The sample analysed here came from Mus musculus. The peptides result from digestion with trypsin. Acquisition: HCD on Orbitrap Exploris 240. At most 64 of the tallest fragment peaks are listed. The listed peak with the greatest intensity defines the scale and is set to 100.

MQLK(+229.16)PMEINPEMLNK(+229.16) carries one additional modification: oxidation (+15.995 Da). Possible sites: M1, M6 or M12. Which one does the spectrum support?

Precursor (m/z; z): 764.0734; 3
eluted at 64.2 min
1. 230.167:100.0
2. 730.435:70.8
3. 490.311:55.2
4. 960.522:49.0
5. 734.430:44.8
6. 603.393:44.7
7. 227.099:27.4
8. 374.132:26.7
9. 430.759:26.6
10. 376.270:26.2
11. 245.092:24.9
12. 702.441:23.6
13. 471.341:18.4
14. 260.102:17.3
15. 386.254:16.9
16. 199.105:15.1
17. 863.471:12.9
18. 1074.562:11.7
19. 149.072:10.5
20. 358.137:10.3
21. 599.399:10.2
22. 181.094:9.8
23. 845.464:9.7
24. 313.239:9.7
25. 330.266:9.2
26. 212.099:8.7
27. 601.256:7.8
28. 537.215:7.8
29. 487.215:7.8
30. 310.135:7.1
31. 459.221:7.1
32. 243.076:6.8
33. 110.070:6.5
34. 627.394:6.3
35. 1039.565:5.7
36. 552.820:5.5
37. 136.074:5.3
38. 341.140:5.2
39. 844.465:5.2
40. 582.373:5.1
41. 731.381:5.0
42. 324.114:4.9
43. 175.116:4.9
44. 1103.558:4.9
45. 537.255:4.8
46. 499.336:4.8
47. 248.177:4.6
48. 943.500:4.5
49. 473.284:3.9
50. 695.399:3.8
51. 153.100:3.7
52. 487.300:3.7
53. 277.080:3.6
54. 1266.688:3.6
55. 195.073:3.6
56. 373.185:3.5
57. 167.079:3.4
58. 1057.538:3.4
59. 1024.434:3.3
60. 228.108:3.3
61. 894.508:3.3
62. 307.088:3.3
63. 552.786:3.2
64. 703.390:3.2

M6 is the site: MQLK(+229.16)PM(+15.99)EINPEMLNK(+229.16). Ion evidence (b2 at 260.102, b3 at 373.185 and b4 at 730.435) fits M6, not M1. Checked against y4 at 734.430, y5 at 863.471 and y6 at 960.522: M6 fits, no fit for M12.

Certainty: near certain, 98%
Ion assignments: 376.270 is y1 +K(+229.16) | 490.311 is y2 +N | 603.393 is y3 +L | 734.430 is y4 +M | 863.471 is y5 +E | 960.522 is y6 +P | 1074.562 is y7 +N | 260.102 is b2 +MQ | 373.185 is b3 +L | 730.435 is b4 +K(+229.16) | 1103.558 is b7 +PM(+15.99)E | 473.284 is y2-NH3 | 845.464 is y5-H2O | 943.500 is y6-NH3 | 1057.538 is y7-NH3 | 243.076 is b2-NH3 | 1039.565 is b7-CH4SO | 1266.688 is b9-CH4SO | 702.441 is a4 | 199.105 is int PE-CO | 212.099 is int NP | 227.099 is int PE | 245.092 is int PM(+15.99) | 277.080 is int M(+15.99)E | 341.140 is int NPE | 358.137 is int PEM | 374.132 is int PM(+15.99)E | 471.341 is int LK(+229.16) | 487.215 is int PM(+15.99)EI | 599.399 is int QLK(+229.16) | 601.256 is int PM(+15.99)EIN | 731.381 is int K(+229.16)PM(+15.99)E | 230.167 is tag ion